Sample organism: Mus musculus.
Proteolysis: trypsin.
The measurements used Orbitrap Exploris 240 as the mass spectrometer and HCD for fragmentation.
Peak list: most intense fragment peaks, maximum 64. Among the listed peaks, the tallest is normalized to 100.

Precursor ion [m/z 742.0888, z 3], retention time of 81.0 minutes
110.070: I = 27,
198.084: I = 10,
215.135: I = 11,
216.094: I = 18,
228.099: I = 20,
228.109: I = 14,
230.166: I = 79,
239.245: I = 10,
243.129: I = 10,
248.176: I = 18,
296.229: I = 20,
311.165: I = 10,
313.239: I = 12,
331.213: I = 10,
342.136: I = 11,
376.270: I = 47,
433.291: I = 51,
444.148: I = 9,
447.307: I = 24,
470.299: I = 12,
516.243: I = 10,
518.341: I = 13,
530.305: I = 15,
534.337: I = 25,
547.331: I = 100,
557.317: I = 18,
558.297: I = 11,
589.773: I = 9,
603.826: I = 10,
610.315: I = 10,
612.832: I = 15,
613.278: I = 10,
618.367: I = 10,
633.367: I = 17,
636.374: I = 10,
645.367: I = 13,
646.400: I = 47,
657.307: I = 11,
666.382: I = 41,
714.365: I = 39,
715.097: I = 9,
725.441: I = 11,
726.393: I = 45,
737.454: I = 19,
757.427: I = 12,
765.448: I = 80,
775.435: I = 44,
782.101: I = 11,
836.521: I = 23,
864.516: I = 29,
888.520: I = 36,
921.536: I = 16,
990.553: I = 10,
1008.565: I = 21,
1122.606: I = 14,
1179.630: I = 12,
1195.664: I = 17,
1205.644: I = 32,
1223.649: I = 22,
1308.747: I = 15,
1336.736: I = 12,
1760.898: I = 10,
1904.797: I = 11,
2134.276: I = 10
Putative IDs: {"DRLPLAVVGSNTIIEVNGK[+229.1629]": "99%"}
Modified residues: a TMT 6/10/11-plex tag on K19
Chemical formula: C95[13C]4H171N26[15N]O30
Precursor error: -15.5 ppm
Backbone bonds with an ion: 13 of 18
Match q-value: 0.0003
Organism: Mus musculus
Precursor neutral mass: 2223.245 Da
Order taken from the database: D1-A6
Identified fragments:
y1: 376.270
y2: 433.291
y3: 547.331
y4: 646.400
y5: 775.435
y6: 888.520
b6: 666.382
b7: 765.448
b8: 864.516
b9: 921.536
b10: 1008.565
b11: 1122.606
b12: 1223.649
b13: 1336.736
y3-NH3: 530.305
y5-H2O: 757.427
b10-H2O: 990.553
b12-H2O: 1205.644
a7: 737.454
a8: 836.521
a12: 1195.664
a13: 1308.747
internal NT-H2O: 198.084
internal TI: 215.135
internal NT: 216.094
internal IE: 243.129
whole tag: 230.166